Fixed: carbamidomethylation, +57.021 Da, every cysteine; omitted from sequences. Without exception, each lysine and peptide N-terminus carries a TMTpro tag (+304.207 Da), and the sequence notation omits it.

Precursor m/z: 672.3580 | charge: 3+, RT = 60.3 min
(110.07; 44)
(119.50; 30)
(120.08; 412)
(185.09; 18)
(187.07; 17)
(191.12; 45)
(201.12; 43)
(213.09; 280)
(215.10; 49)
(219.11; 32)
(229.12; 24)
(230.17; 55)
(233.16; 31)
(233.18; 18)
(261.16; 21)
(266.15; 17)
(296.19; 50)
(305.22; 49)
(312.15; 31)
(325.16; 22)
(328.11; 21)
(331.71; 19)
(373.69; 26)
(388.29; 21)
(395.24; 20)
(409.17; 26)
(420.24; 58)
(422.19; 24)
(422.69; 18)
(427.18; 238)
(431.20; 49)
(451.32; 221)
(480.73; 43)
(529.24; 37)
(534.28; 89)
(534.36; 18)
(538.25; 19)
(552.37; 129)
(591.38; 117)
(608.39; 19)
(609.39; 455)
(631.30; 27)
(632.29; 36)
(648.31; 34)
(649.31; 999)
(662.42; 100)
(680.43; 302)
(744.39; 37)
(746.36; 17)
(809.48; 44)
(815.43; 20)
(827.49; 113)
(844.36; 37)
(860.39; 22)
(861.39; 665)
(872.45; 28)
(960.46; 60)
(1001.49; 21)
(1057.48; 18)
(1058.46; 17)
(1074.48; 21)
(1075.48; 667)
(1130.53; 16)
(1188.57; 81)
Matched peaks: 451.32 y1 | 552.37 y2 | 609.39 y3 | 680.43 y4 | 827.49 y5 | 420.24 b1 | 534.28 b2 | 649.31 b3 | 746.36 b4 | 861.39 b5 | 960.46 b6 | 1075.48 b7 | 1188.57 b8 | 534.36 y2-18 | 591.38 y3-18 | 296.19 y3-18^2+ | 662.42 y4-18 | 331.71 y4-18^2+ | 809.48 y5-18 | 631.30 b3-18 | 632.29 b3-17 | 844.36 b5-17 | 1057.48 b7-18 | 1058.46 b7-17 | 185.09 int. DP-28 | 191.12 int. FA-28 | 201.12 int. DL-28 | 213.09 int. DP | 215.10 int. DV | 219.11 int. FA | 229.12 int. DL | 233.16 int. LF-28 | 261.16 int. LF | 312.15 int. PDV | 328.11 int. DPD | 427.18 int. DPDV | 120.08 immonium F | 305.22 tag ion
Top candidate: DNDPDVDLFAGTK, probability 99%
Precursor error: +0.9 ppm
Share of listed intensity explained: 89%
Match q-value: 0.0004
Measured neutral mass: 2014.052 Da

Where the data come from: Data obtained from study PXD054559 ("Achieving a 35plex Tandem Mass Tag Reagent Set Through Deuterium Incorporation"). The sample comes from Homo sapiens. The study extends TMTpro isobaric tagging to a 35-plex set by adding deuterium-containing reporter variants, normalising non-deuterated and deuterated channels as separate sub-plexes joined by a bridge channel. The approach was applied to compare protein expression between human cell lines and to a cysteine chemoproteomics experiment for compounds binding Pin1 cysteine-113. The sample: material: cells. The digestion used trypsin. Precursor fragmentation: HCD.